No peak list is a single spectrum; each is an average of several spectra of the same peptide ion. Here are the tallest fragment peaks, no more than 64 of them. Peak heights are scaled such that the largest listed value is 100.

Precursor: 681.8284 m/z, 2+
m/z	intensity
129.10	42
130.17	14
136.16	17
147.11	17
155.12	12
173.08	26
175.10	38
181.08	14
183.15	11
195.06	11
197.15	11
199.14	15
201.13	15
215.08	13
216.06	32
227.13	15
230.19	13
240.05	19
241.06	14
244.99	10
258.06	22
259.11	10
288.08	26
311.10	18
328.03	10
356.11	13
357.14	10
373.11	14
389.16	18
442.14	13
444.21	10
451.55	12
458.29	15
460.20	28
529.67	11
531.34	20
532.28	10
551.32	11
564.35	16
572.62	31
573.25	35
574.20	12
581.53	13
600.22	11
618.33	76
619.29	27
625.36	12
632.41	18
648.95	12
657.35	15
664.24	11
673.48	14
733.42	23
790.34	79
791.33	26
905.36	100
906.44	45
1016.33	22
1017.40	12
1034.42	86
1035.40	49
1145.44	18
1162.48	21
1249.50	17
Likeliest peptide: LSQEDGDSAATLR (confident)
Formula: C54H91N17O24 | Theoretical neutral mass: 1361.6423 Da | Matched intensity: 59% | Residues whose order the peaks leave open: none
Labelled peaks: 175.10 is y1+ +R; 288.08 is y2+ +L; 389.16 is y3+ +T; 460.20 is y4+ +A; 531.34 is y5+ +A; 618.33 is y6+ +S; 733.42 is y7+ +D; 790.34 is y8+ +G; 905.36 is y9+ +D; 1034.42 is y10+ +E; 1162.48 is y11+ +Q; 1249.50 is y12+ +S; 625.36 is y12++; 201.13 is b2+ +LS; 458.29 is b4+ +QE; 573.25 is b5+ +D; 1145.44 is y11-NH3+; 183.15 is b2-H2O+; 311.10 is b3-H2O+; 173.08 is a2+; 574.20 is b5+ iso1; 619.29 is y6+ iso1; 791.33 is y8+ iso1; 906.44 is y9+ iso1; 1035.40 is y10+ iso1

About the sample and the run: In terms of species, the sample is from Zea mays. Fragmentation was done with HCD. Expect fragment mass errors of up to 0.5 m/z.